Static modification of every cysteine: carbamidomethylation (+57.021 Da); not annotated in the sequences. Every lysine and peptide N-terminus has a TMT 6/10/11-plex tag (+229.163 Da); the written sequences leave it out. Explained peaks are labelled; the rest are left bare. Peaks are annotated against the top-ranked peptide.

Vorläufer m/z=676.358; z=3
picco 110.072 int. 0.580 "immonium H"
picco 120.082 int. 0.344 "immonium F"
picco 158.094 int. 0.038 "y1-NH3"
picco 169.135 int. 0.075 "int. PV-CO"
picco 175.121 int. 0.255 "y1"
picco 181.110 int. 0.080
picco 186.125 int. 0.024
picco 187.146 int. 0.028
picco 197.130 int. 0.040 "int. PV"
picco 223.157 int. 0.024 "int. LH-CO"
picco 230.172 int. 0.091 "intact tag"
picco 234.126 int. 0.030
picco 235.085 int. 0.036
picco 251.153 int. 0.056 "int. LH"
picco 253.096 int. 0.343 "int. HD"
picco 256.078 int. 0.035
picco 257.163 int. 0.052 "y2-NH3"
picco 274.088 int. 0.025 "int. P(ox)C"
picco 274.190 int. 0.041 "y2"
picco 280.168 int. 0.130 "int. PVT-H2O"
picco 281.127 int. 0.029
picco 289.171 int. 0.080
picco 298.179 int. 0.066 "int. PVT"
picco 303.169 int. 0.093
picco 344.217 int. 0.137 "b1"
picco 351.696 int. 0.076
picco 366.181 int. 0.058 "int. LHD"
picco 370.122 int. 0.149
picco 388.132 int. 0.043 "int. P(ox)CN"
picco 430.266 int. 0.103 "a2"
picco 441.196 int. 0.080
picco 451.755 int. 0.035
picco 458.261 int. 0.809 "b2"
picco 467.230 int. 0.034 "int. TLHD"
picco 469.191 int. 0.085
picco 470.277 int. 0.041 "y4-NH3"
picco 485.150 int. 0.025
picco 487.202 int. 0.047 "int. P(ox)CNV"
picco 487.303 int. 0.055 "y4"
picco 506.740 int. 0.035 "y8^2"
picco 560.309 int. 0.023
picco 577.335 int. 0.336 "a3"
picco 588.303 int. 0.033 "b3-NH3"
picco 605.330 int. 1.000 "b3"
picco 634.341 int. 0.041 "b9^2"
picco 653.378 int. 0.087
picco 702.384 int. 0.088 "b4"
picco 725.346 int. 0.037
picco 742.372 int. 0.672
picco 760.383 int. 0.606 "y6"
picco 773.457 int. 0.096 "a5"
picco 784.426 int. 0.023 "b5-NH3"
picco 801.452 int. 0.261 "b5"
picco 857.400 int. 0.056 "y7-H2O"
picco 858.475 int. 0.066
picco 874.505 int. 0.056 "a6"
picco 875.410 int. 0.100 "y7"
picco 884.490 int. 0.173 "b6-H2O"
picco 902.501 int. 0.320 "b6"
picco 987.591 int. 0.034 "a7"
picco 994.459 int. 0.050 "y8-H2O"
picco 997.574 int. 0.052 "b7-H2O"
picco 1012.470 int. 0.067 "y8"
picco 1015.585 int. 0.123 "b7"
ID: NNFPVTLHDP(ox)CNVVR (fairly high, 90%)
PTMs: oxidation on P10
Chemical formula: C85[13C]4H140N25[15N]O26S
Backbone bonds with an ion: 12 of 14

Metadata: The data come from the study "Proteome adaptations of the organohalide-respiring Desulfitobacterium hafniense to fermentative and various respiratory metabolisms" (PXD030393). Species of origin: Desulfitobacterium hafniense DCB-2. The sample: strain: DCB-2; material: cells; extract: OFF-Gel peptide fraction; fraction: 09. The protease here was trypsin. Instrument: Orbitrap Fusion Lumos, HCD.